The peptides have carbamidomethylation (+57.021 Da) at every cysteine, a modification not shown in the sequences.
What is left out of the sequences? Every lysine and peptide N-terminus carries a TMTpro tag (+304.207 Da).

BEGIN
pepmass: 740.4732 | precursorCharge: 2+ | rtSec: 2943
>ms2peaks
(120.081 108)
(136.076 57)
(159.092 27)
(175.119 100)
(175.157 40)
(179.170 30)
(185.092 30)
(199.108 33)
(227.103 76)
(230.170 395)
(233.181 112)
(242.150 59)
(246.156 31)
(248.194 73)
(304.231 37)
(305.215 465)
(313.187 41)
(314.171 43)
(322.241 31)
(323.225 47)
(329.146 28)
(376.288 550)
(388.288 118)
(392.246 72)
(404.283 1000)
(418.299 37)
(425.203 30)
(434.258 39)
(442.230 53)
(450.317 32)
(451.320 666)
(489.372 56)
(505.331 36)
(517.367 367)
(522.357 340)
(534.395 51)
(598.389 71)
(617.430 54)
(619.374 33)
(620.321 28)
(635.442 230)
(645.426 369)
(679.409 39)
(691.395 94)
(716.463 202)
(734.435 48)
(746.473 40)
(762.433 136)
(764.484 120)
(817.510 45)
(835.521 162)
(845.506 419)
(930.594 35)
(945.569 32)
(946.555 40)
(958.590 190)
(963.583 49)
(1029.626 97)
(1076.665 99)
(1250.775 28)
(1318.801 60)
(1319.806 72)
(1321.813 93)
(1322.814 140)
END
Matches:
  VLQAELAK: 0.99
Mods: only the fixed ones | Calculated mass: 1478.9318 Da | Precursor mass error: +0.1 ppm | Source protein: G kinase-anchoring protein 1 (Gkap1, Q5XIG5) | Location: 342-349 | Taxon: Rattus norvegicus
Fragment assignments:
  404.283 b1
  451.320 y1
  376.288 a1
  305.215 whole tag
  845.506 b5
  645.426 b3
  517.367 b2
  522.357 y2
  635.442 y3
  716.463 b4
  958.590 b6
  835.521 y5
  764.484 y4
  1076.665 y7
  1029.626 b7
  242.150 internal LQ
  489.372 a2
  617.430 a3
  442.230 internal LQAE
  963.583 y6
  817.510 y5-18
  314.171 internal AEL
  313.187 internal LQA
  946.555 y6-17
  746.473 y4-18
  505.331 y2-17
  930.594 a6
  945.569 y6-18
  329.146 internal QAE

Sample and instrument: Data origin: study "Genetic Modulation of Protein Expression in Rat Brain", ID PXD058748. Organism of origin: Rattus norvegicus. Sample conditions: material: whole brain. enzyme=trypsin. Acquisition details: instrument Orbitrap Fusion, fragmentation HCD.